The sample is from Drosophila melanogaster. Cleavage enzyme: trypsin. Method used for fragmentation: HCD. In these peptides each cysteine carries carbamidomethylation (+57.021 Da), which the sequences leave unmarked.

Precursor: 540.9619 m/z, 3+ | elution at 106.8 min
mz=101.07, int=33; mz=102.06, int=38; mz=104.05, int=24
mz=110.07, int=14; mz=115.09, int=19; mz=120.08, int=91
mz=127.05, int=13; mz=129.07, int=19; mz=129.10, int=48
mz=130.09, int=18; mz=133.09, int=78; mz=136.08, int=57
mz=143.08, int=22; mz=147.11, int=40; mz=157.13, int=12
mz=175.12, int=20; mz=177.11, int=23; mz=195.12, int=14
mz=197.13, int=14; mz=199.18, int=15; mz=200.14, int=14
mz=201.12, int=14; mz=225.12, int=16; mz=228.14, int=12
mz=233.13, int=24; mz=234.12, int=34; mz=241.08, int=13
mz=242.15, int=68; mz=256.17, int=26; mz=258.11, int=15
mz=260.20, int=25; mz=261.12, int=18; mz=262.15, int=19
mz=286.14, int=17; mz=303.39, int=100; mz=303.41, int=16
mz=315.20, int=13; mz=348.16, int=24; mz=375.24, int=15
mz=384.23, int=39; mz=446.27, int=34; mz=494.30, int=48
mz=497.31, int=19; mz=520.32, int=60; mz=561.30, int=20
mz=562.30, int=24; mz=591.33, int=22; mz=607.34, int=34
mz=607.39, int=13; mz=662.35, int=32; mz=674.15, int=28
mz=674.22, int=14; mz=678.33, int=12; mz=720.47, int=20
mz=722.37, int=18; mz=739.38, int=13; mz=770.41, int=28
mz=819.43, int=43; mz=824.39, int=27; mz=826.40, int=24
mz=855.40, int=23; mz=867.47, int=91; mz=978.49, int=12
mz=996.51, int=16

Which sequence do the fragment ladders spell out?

The precursor ion (m/z 540.9619, charge 3+) has a neutral mass of 1619.864 Da.

y series, C-terminal end first, starting from the mass of water plus a proton (19.018):
y1 147.11: +128.09 = K
y2 260.20: +113.09 = L/I
y4 520.32: +260.12 = perhaps L/I + M(+15.99), or P + Y (order unknown)
y6 770.41: +250.09 = perhaps S + Y (order unknown)
y7 867.47: +97.06 = P
y8 996.51: +129.04 = E
Mass difference, last y ion to MH+: 624.36 = residues left unassigned

The b series goes from the N-terminus, and its starting value is a proton (1.007):
b2 143.08: +142.07 = perhaps A + A
b3 256.17: +113.09 = L/I
b4 384.23: +128.06 = Q
b5 497.31: +113.08 = L/I

From b 497.31, y 996.51 and the neutral mass: 128.06 = Q

Sequence with mass gaps: [142.07 Da]LQLQEP[250.09 Da][260.12 Da]LK. Leu and Ile weigh the same, so both are written L.

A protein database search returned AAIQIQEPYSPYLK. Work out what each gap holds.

AA accounts for the 142.07 gap (calc. 142.074).
YS accounts for the 250.09 gap (calc. 250.095).
PY accounts for the 260.12 gap (calc. 260.116).
Calculated mass 1619.856 Da; observed 1619.864 Da.

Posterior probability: 0.99
Marked peaks: 101.07 immonium Q | 102.06 immonium E | 115.09 a2 | 129.10 y1-18 | 130.09 y1-17 | 136.08 immonium Y | 143.08 b2 | 147.11 y1 | 256.17 b3 | 260.20 y2 | 348.16 int. PYS | 384.23 b4 | 497.31 b5 | 520.32 y4 | 770.41 y6 | 867.47 y7 | 978.49 y8-18 | 996.51 y8
Looks chimeric with: ELRDYFMTDAISR (3+, m/z 539.60): 175.12 y1 | 262.15 y2 | 375.24 y3 | 446.27 y4 | 561.30 y5 | 662.35 y6 | 824.39 b6